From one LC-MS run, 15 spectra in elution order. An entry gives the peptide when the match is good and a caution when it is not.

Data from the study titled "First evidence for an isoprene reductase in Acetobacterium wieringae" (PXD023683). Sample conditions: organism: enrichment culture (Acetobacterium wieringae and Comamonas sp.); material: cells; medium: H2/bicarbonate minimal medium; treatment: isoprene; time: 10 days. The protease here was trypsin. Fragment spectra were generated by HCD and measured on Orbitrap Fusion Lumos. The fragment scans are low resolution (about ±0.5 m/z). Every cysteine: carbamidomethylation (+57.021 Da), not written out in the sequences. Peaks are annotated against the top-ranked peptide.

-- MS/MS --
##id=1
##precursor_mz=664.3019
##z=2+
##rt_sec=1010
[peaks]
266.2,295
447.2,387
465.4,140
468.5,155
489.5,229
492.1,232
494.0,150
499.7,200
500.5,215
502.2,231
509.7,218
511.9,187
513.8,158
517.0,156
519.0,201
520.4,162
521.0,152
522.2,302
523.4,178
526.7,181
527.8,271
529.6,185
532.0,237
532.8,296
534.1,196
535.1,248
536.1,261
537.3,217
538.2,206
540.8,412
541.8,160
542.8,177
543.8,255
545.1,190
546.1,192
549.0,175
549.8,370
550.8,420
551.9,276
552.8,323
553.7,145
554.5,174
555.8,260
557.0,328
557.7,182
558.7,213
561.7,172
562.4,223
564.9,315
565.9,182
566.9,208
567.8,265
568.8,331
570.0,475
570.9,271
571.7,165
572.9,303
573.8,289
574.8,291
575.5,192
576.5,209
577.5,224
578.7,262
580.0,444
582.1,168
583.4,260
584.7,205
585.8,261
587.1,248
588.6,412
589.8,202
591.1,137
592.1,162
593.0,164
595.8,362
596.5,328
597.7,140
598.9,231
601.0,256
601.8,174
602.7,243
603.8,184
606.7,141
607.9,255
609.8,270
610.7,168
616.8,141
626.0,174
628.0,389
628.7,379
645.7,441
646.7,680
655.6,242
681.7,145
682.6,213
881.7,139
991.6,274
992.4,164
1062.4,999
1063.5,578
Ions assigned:
447.2  y5
991.6  y10
1062.4  y11 +A
595.8  y12^2 +K
266.2  b2 +HK
562.4  y6 or b5-18
655.6  p-18^2
1063.5  y11 isotope
Candidate: HKAENGEN(deam)GTGGR
How sure: good, 95%

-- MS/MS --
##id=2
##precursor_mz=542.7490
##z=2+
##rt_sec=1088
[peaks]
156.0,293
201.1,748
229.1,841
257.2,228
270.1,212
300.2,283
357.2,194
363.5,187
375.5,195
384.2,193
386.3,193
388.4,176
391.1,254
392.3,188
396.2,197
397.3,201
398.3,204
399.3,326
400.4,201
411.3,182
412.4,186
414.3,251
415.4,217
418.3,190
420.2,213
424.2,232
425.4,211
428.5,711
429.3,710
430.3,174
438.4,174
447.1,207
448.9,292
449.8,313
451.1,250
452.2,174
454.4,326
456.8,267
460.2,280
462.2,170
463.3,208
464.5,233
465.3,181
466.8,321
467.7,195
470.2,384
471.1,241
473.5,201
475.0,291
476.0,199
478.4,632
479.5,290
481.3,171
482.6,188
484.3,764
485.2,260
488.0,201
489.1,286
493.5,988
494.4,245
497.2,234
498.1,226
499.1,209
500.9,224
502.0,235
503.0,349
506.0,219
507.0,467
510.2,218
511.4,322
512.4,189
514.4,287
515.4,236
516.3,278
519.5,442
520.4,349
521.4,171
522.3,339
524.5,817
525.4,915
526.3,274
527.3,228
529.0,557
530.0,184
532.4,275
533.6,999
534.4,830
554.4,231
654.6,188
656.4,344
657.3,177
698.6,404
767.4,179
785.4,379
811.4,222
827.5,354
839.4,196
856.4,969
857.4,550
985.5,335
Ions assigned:
156.0  y1 +H
270.1  y2 +N
399.3  y3 +E
656.4  y5 +EK
785.4  y6 +E
856.4  y7 +A
985.5  y8 +E
493.5  y8^2
229.1  b2 +VE
300.2  b3 +A
767.4  y6-18
839.4  y7-17
201.1  a2
533.6  p-18^2
657.3  y5 isotope
857.4  y7 isotope
Candidate: VEAEEKENH
How sure: firm, 99%

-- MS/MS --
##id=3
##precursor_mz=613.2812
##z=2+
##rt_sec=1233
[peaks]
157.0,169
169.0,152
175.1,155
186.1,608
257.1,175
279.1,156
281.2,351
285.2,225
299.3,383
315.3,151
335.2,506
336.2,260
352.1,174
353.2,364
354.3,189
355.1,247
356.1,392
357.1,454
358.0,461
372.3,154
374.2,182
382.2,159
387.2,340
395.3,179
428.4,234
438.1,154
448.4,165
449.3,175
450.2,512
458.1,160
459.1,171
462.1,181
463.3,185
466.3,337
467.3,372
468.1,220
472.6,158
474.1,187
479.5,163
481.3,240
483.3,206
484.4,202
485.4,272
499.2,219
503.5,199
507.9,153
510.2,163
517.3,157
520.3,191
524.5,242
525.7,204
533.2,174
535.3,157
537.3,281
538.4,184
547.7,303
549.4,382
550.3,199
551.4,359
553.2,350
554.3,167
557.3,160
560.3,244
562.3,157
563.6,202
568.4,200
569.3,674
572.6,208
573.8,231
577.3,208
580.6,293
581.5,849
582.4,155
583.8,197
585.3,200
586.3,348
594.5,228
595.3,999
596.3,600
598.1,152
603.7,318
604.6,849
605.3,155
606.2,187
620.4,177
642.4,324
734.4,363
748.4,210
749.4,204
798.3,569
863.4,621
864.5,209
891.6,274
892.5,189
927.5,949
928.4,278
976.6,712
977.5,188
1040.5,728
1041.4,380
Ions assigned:
335.2  y3 +GMK
450.2  y4 +N(deam)
537.3  y5 +S
798.3  y7 +NM(ox)
927.5  y8 +E
1040.5  y9 +I
186.1  b2 +GK
299.3  b3 +I
428.4  b4 +E
281.2  b3-18
604.6  p-18^2
928.4  y8 isotope
1041.4  y9 isotope
Candidate: GKIENM(ox)SN(deam)GMK
How sure: fair, 75%
Other contenders: GKIENMSN(deam)GM(ox)K (speculative, 15%)

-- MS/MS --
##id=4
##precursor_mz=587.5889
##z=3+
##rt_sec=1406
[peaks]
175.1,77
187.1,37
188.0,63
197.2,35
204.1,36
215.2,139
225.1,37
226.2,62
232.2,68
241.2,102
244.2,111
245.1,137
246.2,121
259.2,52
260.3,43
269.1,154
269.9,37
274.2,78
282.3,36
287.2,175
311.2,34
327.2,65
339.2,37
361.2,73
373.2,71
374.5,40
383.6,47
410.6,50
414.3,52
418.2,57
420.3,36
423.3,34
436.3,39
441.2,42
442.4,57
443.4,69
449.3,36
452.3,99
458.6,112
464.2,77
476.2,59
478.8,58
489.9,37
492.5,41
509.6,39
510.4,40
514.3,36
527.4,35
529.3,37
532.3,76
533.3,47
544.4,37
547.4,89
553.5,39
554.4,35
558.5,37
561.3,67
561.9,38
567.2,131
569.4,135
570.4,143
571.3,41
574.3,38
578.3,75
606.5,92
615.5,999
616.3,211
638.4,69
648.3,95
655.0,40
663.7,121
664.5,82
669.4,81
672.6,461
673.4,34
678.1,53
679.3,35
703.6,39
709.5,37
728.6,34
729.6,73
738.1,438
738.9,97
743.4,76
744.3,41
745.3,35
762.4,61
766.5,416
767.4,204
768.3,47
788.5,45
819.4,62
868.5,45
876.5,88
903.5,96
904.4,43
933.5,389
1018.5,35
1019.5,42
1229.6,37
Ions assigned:
175.1  y1 +R
232.2  y2 +G
361.2  y3 +E
669.4  y7
766.5  y8 +P
903.5  y9 +H
452.3  y9^2
1018.5  y10 +D
567.2  y11^2 +N
738.1  y14^2 +MNP
188.0  b2 +(carb)-GS
287.2  b3 +V
743.4  b7
215.2  y2-17
269.1  b3-18
259.2  a3
606.5  b11-18^2 or y12-18^2
615.5  y12^2 or b11^2
672.6  y13^2 or b13^2
744.3  b7 isotope
767.4  y8 isotope
904.4  y9 isotope
Candidate: (carb)-GSVMNPNDHPHGGGEGR
How sure: good, 85%

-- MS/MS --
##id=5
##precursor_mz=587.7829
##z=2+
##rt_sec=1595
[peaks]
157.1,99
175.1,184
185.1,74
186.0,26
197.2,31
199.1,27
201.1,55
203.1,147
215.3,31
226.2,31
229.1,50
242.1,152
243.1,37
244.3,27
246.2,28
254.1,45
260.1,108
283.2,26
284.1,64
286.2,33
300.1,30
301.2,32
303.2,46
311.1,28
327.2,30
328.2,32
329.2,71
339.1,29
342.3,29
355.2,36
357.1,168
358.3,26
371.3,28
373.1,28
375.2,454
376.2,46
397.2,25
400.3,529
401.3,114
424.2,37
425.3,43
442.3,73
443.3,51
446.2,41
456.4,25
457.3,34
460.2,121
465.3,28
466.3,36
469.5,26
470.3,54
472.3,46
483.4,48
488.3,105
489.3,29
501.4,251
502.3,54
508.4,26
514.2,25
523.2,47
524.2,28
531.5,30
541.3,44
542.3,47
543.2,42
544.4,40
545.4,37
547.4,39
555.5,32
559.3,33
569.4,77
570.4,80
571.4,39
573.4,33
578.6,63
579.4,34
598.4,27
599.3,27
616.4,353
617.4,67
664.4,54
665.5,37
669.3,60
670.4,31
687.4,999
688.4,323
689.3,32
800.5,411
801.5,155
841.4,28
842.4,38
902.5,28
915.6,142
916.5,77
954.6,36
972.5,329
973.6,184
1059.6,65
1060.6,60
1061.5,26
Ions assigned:
246.2  y2 +VK
303.2  y3 +G
400.3  y4 +P
501.4  y5 +T
616.4  y6 +D
687.4  y7 +A
800.5  y8 +I
915.6  y9 +D
972.5  y10 +G
1059.6  y11 +S
203.1  b2 +N(deam)S
260.1  b3 +G
375.2  b4 +D
488.3  b5 +I
559.3  b6 +A
483.4  y5-18
598.4  y6-18
954.6  y10-18
185.1  b2-18
242.1  b3-18
357.1  b4-18
470.3  b5-18
541.3  b6-18
542.3  b6-17
175.1  a2
460.2  a5
376.2  b4 isotope
401.3  y4 isotope
489.3  b5 isotope
502.3  y5 isotope
617.4  y6 isotope
688.4  y7 isotope
801.5  y8 isotope
916.5  y9 isotope
973.6  y10 isotope
Candidate: N(deam)SGDIADTPGVK
How sure: good, 95%

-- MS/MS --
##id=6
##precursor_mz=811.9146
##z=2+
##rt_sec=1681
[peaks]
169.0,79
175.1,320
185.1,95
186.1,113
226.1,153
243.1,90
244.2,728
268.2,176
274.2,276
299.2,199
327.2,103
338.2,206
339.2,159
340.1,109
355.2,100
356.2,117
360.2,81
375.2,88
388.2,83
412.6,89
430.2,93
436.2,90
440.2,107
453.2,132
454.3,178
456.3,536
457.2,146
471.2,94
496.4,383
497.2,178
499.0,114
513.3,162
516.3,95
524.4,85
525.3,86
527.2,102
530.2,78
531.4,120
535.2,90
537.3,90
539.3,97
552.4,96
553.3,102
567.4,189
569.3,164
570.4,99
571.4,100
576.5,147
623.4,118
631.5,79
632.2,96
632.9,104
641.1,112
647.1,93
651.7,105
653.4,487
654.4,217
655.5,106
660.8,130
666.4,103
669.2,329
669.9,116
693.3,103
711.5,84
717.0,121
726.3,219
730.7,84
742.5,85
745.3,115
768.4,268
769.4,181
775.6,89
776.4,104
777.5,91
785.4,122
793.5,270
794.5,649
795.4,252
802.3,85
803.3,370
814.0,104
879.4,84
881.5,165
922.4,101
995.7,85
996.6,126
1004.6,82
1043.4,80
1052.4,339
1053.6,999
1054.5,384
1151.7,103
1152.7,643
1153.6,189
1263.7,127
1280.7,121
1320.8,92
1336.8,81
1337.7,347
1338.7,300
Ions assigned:
175.1  y1 +R
274.2  y2 +V
388.2  y3 +N
516.3  y4 +Q
653.4  y5 +H
768.4  y6 +D
881.5  y7 +L
996.6  y8 +N(deam)
1053.6  y9 +G
1152.7  y10 +V
1280.7  y11 +Q
641.1  y11^2
1337.7  y12 +G
669.2  y12^2
776.4  y14^2 +TI
471.2  b5
742.5  b8 +VGN(deam)
268.2  b3-18
453.2  b5-18
454.3  b5-17
552.4  b6-18
553.3  b6-17
803.3  p-18^2
654.4  y5 isotope
1054.5  y9 isotope
1153.6  y10 isotope
1338.7  y12 isotope
Candidate: ATIGQVGN(deam)LDHQNVR
How sure: firm, 98%

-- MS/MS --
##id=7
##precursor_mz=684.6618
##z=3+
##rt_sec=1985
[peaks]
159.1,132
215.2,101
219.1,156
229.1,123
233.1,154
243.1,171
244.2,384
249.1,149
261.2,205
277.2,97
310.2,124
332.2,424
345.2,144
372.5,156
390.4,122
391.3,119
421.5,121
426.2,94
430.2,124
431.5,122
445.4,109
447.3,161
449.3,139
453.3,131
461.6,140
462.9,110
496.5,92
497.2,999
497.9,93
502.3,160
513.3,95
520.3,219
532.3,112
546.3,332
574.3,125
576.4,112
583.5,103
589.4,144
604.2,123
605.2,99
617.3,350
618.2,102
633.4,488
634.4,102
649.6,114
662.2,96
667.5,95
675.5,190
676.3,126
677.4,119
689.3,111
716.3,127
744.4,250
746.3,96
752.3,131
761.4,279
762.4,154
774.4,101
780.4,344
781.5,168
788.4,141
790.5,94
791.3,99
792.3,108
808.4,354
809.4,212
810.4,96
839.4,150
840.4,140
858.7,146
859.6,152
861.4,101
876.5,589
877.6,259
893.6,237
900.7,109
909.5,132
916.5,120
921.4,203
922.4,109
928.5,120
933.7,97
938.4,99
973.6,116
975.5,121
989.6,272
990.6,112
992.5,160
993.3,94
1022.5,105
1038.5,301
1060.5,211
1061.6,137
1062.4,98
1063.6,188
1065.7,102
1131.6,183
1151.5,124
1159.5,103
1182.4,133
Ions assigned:
244.2  y2 +PK
345.2  y3 +T
546.3  y6 +GGS
633.4  y7 +S
761.4  y8 +Q
876.5  y9 +D
989.6  y10 +L
1060.5  y11 +A
1131.6  y12 +A
808.4  b7
921.4  b8 +I
992.5  b9 +A
1063.6  b10 +A
532.3  b10^2
744.4  y8-17
243.1  b2-17
975.5  b9-17
780.4  a7
634.4  y7 isotope
762.4  y8 isotope
809.4  b7 isotope
877.6  y9 isotope
922.4  b8 isotope
990.6  y10 isotope
993.3  b9 isotope
1061.6  y11 isotope
Candidate: MKNDN(deam)GFIAALDQSGGSTPK
How sure: good, 85%
Other contenders: MKN(deam)DNGFIAALDQSGGSTPK (speculative, 10%)

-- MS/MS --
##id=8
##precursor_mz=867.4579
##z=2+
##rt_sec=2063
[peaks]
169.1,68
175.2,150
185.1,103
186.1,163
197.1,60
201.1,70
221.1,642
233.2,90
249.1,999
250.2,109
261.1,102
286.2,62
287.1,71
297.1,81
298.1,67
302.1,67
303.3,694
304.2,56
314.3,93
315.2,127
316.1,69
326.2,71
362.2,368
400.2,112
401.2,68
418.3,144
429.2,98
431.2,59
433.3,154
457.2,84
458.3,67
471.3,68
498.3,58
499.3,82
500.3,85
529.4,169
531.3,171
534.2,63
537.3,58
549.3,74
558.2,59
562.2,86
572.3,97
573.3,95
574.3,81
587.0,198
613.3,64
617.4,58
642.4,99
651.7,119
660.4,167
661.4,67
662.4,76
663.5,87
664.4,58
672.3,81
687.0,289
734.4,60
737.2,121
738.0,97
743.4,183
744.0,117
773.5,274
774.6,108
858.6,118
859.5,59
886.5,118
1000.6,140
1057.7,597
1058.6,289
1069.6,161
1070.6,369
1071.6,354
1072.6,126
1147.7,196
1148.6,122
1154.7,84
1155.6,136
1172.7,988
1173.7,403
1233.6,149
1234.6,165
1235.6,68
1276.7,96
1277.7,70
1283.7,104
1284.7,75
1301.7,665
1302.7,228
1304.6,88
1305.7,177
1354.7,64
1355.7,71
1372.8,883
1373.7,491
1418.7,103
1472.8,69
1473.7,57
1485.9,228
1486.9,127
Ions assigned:
175.2  y1 +R
303.3  y2 +K
418.3  y3 +D
531.3  y4 +I
660.4  y5 +E
773.5  y6 +L
886.5  y7 +I
1000.6  y8 +N
1057.7  y9 +G
529.4  y9^2
1172.7  y10 +N(deam)
587.0  y10^2
1301.7  y11 +E
1372.8  y12 +A
687.0  y12^2
1485.9  y13 +I
743.4  y13^2
249.1  b2 +TF
362.2  b3 +I
433.3  b4 +A
562.2  b5 +E
734.4  b7 +N(deam)G
286.2  y2-17
400.2  y3-18
1155.6  y10-17
1283.7  y11-18
1354.7  y12-18
1355.7  y12-17
221.1  a2
534.2  a5
642.4  y5-18 or y11-18^2
858.6  p-18^2
661.4  y5 isotope
774.6  y6 isotope
1058.6  y9 isotope
1173.7  y10 isotope
1302.7  y11 isotope
1373.7  y12 isotope
1486.9  y13 isotope
Candidate: TFIAEN(deam)GNILEIDKR
How sure: firm, 98%

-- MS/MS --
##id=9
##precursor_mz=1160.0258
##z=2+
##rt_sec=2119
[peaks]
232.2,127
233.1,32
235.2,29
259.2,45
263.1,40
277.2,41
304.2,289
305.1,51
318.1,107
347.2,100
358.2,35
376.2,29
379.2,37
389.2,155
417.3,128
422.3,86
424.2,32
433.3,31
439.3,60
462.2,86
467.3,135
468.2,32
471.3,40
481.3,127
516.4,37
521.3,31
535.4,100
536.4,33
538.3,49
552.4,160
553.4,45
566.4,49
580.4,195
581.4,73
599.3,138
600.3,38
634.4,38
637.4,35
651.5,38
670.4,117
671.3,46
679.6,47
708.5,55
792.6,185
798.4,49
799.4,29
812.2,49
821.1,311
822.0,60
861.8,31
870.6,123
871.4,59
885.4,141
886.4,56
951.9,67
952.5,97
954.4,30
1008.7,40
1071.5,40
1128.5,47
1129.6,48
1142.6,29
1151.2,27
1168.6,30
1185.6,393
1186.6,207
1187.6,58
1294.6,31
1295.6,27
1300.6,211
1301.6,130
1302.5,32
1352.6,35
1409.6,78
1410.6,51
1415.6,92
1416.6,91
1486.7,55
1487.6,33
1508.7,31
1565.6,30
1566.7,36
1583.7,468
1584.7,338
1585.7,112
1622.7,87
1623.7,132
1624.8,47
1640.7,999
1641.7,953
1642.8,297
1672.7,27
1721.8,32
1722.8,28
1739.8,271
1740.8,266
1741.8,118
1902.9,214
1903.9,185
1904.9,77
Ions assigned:
232.2  y2 +GR
347.2  y3 +N(deam)
462.2  y4 +D
599.3  y5 +H
670.4  y6 +A
798.4  y7 +Q
885.4  y8 +S
1071.5  y9 +W
1128.5  y10 +G
1185.6  y11 +G
1300.6  y12 +D
1415.6  y13 +D
1486.7  y14 +A
1583.7  y15 +P
792.6  y15^2
1640.7  y16 +G
821.1  y16^2
1739.8  y17 +V
870.6  y17^2
1902.9  y18 +Y
951.9  y18^2
1008.7  y19^2 +I
304.2  b3 +VGF
417.3  b4 +I
580.4  b5 +Y
1565.6  y15-18
1566.7  y15-17
1622.7  y16-18
1623.7  y16-17
1721.8  y17-18
389.2  a4
552.4  a5
651.5  a6
1151.2  p-18^2
581.4  b5 isotope
600.3  y5 isotope
671.3  y6 isotope
799.4  y7 isotope
1186.6  y11 isotope
1301.6  y12 isotope
1416.6  y13 isotope
1487.6  y14 isotope
1584.7  y15 isotope
1624.8  y16-17 isotope
1641.7  y16 isotope
1740.8  y17 isotope
1903.9  y18 isotope
Candidate: VGFIYVGPADDGGWSQAHDN(deam)GR
How sure: firm, 98%

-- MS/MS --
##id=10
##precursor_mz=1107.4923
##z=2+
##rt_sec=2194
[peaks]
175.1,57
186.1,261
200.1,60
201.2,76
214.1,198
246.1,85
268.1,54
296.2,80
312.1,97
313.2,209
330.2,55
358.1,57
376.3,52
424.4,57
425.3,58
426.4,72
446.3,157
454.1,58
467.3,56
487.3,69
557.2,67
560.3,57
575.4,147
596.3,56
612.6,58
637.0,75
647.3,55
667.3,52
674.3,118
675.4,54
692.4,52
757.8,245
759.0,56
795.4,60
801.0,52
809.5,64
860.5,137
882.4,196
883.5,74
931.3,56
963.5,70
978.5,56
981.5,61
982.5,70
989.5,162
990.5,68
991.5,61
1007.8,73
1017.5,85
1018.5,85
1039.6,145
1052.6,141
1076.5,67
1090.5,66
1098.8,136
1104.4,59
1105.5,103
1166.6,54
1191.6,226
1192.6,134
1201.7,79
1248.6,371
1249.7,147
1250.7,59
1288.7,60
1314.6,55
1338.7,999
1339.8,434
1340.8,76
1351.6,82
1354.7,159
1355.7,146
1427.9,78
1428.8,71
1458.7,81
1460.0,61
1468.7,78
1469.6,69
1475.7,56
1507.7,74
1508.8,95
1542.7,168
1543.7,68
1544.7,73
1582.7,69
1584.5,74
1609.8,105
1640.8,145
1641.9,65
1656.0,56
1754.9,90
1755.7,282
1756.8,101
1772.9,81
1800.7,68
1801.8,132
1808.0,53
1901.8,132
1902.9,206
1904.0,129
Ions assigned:
175.1  y1 +R
246.1  y2 +A
446.3  y4 +EA
674.3  y6 +VE
989.5  y8 +EW
1191.6  y10 +SD
596.3  y10^2
1354.7  y11 +Y
1468.7  y12 +N
1582.7  y13 +N
1754.9  y15 +N(deam)G
1901.8  y16 +F
214.1  b2 +NV
313.2  b3 +V
296.2  b3-17
186.1  a2
575.4  y5 or b5
860.5  b8 or y7
1098.8  p-18^2
675.4  y6 isotope
990.5  y8 isotope
1192.6  y10 isotope
1355.7  y11 isotope
1469.6  y12 isotope
Candidate: NVVFN(deam)GNNYSDEWVEEAAR
How sure: tentative, 55%
Other contenders: NVVFNGN(deam)NYSDEWVEEAAR (speculative, 15%); NVVFNGNN(deam)YSDEWVEEAAR (speculative, 15%)

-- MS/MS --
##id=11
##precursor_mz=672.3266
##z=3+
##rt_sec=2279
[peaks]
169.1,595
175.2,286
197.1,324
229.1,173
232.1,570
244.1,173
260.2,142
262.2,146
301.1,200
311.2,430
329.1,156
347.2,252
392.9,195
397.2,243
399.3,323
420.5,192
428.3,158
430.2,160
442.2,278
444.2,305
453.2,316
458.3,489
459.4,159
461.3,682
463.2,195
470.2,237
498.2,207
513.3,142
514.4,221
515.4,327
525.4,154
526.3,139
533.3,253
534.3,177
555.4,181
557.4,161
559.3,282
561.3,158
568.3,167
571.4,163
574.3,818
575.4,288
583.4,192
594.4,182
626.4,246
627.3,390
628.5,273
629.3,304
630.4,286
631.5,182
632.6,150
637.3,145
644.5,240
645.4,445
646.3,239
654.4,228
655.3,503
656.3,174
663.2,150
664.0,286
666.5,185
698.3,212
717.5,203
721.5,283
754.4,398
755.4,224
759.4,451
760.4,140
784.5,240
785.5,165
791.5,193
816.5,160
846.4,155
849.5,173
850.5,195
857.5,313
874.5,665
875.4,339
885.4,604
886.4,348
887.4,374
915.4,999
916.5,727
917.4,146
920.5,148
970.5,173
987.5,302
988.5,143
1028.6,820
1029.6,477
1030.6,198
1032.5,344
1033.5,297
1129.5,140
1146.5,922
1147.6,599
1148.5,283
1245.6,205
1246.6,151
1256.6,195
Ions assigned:
175.2  y1 +R
232.1  y2 +G
347.2  y3 +N(deam)
461.3  y4 +N
574.3  y5 +L
645.4  y6 +A
759.4  y7 +N
874.5  y8 +D
987.5  y9 +L
463.2  b4
626.4  b5 +Y
784.5  b7 +TG
392.9  b7^2
915.4  b8 +M
458.3  b8^2
1028.6  b9 +I
571.4  b10^2 +L
1256.6  b11 +D
721.5  b13^2 +NA
627.3  y6-18
666.5  p-18^3
575.4  y5 isotope
646.3  y6 isotope
760.4  y7 isotope
875.4  y8 isotope
916.5  b8 isotope
988.5  y9 isotope
1029.6  b9 isotope
Candidate: DPIHYTGMILDNALNN(deam)GR
How sure: firm, 98%

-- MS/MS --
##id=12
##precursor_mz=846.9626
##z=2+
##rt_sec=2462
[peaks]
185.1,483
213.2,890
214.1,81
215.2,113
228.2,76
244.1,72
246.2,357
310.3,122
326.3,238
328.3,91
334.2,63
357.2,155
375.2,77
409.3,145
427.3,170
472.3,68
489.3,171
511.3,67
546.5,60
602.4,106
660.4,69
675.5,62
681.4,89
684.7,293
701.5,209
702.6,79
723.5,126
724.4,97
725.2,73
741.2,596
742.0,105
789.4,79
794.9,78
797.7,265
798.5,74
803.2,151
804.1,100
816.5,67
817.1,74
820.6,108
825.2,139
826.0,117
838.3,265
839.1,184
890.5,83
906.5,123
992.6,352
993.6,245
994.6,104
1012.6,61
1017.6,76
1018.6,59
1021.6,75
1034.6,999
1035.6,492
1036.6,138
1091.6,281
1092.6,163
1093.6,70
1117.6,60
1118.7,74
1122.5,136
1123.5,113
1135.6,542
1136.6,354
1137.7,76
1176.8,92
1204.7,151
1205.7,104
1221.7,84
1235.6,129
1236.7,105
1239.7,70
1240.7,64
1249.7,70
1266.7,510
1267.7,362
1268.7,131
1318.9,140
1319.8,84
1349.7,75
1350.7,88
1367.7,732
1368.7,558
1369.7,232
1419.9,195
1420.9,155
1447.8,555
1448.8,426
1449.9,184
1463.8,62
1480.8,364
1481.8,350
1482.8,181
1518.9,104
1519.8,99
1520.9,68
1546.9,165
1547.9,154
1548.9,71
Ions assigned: none made
Candidate: no confident match

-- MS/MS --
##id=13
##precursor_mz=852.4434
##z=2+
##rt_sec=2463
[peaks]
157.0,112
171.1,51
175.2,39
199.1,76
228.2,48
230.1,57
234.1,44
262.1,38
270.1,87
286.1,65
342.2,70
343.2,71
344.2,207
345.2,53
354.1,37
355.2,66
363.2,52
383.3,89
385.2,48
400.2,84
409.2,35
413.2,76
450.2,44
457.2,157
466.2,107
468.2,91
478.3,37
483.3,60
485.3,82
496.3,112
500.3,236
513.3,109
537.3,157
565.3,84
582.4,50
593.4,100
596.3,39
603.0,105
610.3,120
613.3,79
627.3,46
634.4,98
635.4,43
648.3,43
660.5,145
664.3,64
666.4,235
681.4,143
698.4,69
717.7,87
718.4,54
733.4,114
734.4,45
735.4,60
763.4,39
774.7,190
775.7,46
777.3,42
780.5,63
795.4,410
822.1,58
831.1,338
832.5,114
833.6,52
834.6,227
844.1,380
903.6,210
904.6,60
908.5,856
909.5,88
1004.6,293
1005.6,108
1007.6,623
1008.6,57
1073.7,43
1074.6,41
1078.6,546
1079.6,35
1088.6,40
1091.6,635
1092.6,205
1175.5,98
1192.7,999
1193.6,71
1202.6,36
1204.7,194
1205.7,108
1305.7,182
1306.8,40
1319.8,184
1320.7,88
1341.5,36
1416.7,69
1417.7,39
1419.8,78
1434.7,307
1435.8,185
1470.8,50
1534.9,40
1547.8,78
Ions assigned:
234.1  y2 +SK
363.2  y3 +E
478.3  y4 +D
634.4  y5 +R
733.4  y6 +V
832.5  y7 +V
903.6  y8 +A
1004.6  y9 +T
1091.6  y10 +S
1204.7  y11 +L
603.0  y11^2
1319.8  y12 +D
660.5  y12^2
1434.7  y13 +D
1547.8  y14 +I
774.7  y14^2
157.0  b1 +(carb)-L
270.1  b2 +I
385.2  b3 +D
500.3  b4 +D
613.3  b5 +L
1470.8  b13
1073.7  y10-18
537.3  y10-18^2
1416.7  y13-18
596.3  b5-17
635.4  y5 isotope
734.4  y6 isotope
833.6  y7 isotope
904.6  y8 isotope
1005.6  y9 isotope
1092.6  y10 isotope
1205.7  y11 isotope
1320.7  y12 isotope
1435.8  y13 isotope
Candidate: (carb)-LIDDLSTAVVRDESK
How sure: fair, 75%

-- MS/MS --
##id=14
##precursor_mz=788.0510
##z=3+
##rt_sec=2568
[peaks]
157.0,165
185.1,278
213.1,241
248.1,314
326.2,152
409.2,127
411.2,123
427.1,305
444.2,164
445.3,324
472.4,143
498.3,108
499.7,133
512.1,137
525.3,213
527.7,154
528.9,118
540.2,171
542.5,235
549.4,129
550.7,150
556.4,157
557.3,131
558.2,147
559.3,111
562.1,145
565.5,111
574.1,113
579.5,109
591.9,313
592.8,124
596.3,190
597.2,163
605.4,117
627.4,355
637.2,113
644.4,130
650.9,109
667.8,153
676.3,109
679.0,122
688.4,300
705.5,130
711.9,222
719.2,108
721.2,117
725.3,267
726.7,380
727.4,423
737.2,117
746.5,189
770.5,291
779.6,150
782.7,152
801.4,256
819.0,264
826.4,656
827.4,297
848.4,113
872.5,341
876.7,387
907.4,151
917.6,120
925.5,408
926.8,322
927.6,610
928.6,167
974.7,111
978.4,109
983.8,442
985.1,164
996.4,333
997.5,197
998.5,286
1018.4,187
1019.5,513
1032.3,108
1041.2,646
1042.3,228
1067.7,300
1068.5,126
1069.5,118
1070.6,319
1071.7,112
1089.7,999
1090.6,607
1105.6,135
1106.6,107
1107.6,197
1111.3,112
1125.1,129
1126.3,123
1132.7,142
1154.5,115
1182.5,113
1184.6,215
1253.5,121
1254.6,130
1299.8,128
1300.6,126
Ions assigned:
248.1  y2 +TK
411.2  y3 +Y
525.3  y4 +N
596.3  y5 +A
725.3  y6 +E
826.4  y7 +T
925.5  y8 +V
996.4  y9 +A
1067.7  y10 +A
819.0  y15^2
876.7  y16^2 +D
983.8  y18^2 +LT
1041.2  y19^2 +D
1089.7  y20^2 +P
1125.1  y21^2 +A
185.1  b2 +IA
1182.5  b11
591.9  b11^2
827.4  y7 isotope
997.5  y9 isotope
1068.5  y10 isotope
Candidate: IAPDLTDYEAALAAVTEANYTK + a sodium ion in place of a proton (+21.982 Da) (site open)
How sure: good, 90%

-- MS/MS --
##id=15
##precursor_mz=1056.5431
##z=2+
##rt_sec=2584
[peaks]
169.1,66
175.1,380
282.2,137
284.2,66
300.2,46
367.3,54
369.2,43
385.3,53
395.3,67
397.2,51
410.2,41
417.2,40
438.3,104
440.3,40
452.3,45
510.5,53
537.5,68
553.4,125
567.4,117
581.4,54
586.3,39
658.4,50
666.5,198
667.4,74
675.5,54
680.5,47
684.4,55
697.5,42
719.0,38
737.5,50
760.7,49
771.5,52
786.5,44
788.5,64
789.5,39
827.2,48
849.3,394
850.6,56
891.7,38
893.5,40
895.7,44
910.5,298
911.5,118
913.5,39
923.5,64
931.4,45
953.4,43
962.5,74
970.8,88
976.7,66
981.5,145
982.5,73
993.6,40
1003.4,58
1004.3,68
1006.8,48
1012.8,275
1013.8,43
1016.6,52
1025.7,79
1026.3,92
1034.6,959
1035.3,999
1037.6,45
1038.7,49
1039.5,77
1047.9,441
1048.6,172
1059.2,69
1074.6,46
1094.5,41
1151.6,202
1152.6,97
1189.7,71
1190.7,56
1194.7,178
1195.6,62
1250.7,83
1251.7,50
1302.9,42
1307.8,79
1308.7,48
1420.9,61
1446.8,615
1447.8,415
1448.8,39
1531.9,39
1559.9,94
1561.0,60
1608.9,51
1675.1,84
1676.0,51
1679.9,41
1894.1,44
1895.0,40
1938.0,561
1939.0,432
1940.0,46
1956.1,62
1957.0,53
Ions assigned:
175.1  y1 +R
581.4  y4 +YQD
993.6  y8
1189.7  y10 +PV
1302.9  y11 +I
1675.1  y15
913.5  y16^2 +E(na)
970.8  y17^2 +N
438.3  b4
923.5  b9
1531.9  b15
1938.0  b18 +YQD
976.7  y8-17
1074.6  y9-18
1003.4  b10-17
410.2  a4
1047.9  p-18^2
1676.0  y15 isotope
1939.0  b18 isotope
Candidate: TANEAGMIIPVVITVYQDR with a sodium ion in place of a proton (+21.982 Da) (unlocalised)
How sure: good, 90%